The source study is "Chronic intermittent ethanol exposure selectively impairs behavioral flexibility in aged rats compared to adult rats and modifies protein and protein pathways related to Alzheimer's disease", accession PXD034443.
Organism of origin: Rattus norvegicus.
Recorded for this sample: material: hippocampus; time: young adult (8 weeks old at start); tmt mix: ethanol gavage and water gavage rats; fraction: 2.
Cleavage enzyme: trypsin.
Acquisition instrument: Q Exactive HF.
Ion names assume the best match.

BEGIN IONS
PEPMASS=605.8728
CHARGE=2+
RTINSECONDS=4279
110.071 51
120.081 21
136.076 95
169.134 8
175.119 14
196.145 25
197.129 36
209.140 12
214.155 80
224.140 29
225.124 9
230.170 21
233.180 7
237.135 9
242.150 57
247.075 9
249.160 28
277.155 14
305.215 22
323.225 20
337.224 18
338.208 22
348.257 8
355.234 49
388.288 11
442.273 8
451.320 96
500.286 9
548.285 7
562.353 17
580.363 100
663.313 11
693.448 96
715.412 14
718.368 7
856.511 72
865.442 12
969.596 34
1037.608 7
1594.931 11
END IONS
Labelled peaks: 451.320 y(1) +K(tmtpro), 580.363 y(2) +E, 693.448 y(3) +L, 856.511 y(4) +Y, 969.596 y(5) +L, 242.150 b(2) +QL, 355.234 b(3) +L, 562.353 y(2)-H2O, 224.140 b(2)-H2O, 225.124 b(2)-NH3, 337.224 b(3)-H2O, 338.208 b(3)-NH3, 500.286 b(4)-H2O, 214.155 a(2), 249.160 LY-CO internal, 277.155 LY internal, 136.076 immonium Y, 305.215 whole tag
Putative peptide: QLLYLEK(tmtpro)
P(correct): 0.99
Alternatives: none
Modified residues: a TMTpro tag on K7 | Formula: C51[13C]7H96N10[15N]2O15 | Calculated mass: 1209.7294 Da | Precursor mass error: +1.4 ppm | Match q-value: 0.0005 | Precursor neutral mass: 1209.731 Da | Order not fixed by the main ion series: Q1-L2